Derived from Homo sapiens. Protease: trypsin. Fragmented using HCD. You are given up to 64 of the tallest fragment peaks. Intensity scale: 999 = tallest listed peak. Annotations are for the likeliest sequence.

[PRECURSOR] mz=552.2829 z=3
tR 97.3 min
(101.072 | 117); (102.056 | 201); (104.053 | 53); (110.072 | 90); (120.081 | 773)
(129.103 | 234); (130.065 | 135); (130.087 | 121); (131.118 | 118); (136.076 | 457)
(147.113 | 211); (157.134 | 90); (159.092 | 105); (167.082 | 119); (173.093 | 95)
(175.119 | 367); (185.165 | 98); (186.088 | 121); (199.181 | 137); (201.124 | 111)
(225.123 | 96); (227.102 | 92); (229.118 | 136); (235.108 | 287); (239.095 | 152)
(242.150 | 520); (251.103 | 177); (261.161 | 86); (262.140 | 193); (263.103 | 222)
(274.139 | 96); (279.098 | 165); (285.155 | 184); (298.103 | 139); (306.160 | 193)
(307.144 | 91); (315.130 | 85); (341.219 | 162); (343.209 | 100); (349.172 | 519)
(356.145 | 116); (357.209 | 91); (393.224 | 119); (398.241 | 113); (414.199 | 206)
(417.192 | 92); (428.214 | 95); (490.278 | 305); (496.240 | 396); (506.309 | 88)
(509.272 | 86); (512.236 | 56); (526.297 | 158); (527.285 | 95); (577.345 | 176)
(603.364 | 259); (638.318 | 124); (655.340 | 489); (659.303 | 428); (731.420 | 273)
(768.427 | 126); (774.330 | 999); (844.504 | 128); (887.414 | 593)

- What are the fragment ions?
  147.11 [y1] | 262.14 [y2] | 349.17 [y3] | 496.24 [y4] | 659.30 [y5] | 774.33 [y6] | 887.41 [y7] | 242.15 [b2] | 341.22 [b3] | 398.24 [b4] | 526.30 [b5] | 655.34 [b6] | 768.43 [b7] | 129.10 [y1-H2O] | 130.09 [y1-NH3] | 225.12 [b2-NH3] | 509.27 [b5-NH3] | 638.32 [b6-NH3] | 186.09 [internal-GQ] | 201.12 [internal-ID-CO] | 229.12 [internal-ID] | 235.11 [internal-FS] | 251.10 [internal-DY-CO] | 279.10 [internal-DY] | 285.16 [internal-QVG] | 315.13 [internal-GQE] | 414.20 [internal-VGQE] | 428.21 [internal-GQEL] | 101.07 [immonium Q] | 102.06 [immonium E] | 120.08 [immonium F] | 136.08 [immonium Y]

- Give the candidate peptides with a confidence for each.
  LQVGQELIDYFSDK
ID confidence: 0.99
Close rivals: none